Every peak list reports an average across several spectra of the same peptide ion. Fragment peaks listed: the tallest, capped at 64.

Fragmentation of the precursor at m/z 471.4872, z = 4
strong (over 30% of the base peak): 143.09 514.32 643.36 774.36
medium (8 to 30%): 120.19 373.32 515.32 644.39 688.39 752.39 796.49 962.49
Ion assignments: Imm-F at 120.19; a2 at 143.09; y4 at 514.32; y5 at 643.36; y5 M+1 at 644.39; b7 at 752.39; y6 at 774.36; b9 at 962.49
Potential peptides:
  GIWNHGSPLFMEIEPR | high
Formula: C86H127N23O23S
Matched intensity: 82%
Source protein: Nucleoside-specific channel-forming protein Tsx (tsx, P0A927)
Protein's organism: Escherichia coli

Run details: The sample derives from Escherichia coli. Method used for fragmentation: HCD. Fragment masses are of low resolution, good to about 0.5 m/z.